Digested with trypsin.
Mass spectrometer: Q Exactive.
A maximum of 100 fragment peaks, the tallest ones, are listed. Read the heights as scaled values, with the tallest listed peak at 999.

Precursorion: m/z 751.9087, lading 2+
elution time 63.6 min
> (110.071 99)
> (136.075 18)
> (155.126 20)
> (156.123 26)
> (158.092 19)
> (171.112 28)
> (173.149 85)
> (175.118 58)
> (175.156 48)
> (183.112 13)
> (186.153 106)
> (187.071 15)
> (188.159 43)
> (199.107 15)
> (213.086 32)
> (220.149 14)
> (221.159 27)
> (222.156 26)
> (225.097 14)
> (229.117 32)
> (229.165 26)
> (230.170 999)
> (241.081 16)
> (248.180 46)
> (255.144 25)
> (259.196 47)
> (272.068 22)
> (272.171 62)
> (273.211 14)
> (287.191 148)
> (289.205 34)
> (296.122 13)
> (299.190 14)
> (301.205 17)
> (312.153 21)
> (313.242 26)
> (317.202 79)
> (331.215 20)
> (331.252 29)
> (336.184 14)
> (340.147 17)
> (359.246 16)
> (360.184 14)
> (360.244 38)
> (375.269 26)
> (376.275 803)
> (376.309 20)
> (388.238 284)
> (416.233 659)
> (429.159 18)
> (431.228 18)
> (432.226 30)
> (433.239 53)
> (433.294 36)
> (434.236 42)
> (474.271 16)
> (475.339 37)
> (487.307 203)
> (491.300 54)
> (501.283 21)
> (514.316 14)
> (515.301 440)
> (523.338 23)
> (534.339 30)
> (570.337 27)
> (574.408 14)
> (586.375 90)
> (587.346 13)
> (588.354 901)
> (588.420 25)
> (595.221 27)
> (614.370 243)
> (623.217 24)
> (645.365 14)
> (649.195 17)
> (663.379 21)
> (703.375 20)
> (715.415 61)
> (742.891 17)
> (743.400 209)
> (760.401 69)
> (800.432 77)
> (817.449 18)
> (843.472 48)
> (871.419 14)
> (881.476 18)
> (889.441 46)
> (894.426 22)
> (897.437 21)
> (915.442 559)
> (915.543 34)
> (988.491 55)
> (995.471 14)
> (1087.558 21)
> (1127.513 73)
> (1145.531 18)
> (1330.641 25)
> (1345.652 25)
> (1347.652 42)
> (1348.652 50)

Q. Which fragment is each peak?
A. 376.275 -> y1 +K[TMT6plex] | 491.300 -> y2 +D | 588.354 -> y3 +P | 703.375 -> y4 +D | 760.401 -> y5 +G | 889.441 -> y6 +E | 287.191 -> b1 +[TMT6plex]-G | 416.233 -> b2 +E | 515.301 -> b3 +V | 614.370 -> b4 +V | 800.432 -> b6 +EG | 359.246 -> y1-NH3 | 474.271 -> y2-NH3 | 570.337 -> y3-H2O | 259.196 -> a1 | 388.238 -> a2 | 487.307 -> a3 | 586.375 -> a4 | 187.071 -> EG internal | 213.086 -> DP internal | 229.117 -> EV internal | 230.170 -> whole tag

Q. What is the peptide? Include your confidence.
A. [TMT6plex]-GEVVEGDPDK[TMT6plex]
Reliability: confident

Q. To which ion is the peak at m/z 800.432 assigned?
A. The signal at m/z 800.432 is annotated b6: the first 6 residues (GEVVEG), charge 1+.